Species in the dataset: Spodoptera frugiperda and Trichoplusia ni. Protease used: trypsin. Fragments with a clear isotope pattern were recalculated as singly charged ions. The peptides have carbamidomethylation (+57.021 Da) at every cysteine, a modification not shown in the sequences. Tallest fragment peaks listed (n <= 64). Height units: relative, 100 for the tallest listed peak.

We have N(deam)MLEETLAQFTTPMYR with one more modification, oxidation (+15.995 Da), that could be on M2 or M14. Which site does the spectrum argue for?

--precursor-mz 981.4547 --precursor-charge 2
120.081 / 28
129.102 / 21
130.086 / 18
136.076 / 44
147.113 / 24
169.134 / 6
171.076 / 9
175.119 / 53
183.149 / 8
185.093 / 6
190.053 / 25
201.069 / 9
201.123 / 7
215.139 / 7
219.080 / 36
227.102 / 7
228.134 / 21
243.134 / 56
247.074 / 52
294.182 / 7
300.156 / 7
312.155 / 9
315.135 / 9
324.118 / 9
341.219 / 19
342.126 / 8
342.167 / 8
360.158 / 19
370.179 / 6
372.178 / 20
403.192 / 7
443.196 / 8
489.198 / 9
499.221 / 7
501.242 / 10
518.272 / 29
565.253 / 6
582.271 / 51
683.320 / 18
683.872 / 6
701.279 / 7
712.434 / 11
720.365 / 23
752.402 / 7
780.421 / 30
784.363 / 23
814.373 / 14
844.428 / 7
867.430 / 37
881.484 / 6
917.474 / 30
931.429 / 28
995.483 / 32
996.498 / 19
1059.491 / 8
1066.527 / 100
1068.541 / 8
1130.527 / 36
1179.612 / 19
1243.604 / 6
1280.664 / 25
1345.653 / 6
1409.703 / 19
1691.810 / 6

A modification at M14 accounts for b2 at 247.074, y4 at 582.271 and y9 at 1130.527, whereas one at M2 does not. The modification is on M14: N(deam)MLEETLAQFTTPM(ox)YR.

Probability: 0.90
Could also be: N(deam)MLEETLAQFTTP(ox)MYR - 0.05
What each peak is for the leading candidate: immonium F (120.08), immonium Y (136.08), y1 (175.12), a2 (219.08), b2 (247.07), int(TTP) (300.16), b3 (360.16), int(LEE) (372.18), b4 (489.20), y4-CH4SO (518.27), y4 (582.27), y5 (683.32), b6-H2O (701.28), y6-CH4SO (720.37), y6 (784.36), b7-H2O (814.37), y7-CH4SO (867.43), y7 (931.43), y8 (1059.49), y9-CH4SO (1066.53), y9 (1130.53), y10-CH4SO (1179.61), y10 (1243.60), y11-CH4SO (1280.66), y12-CH4SO (1409.70)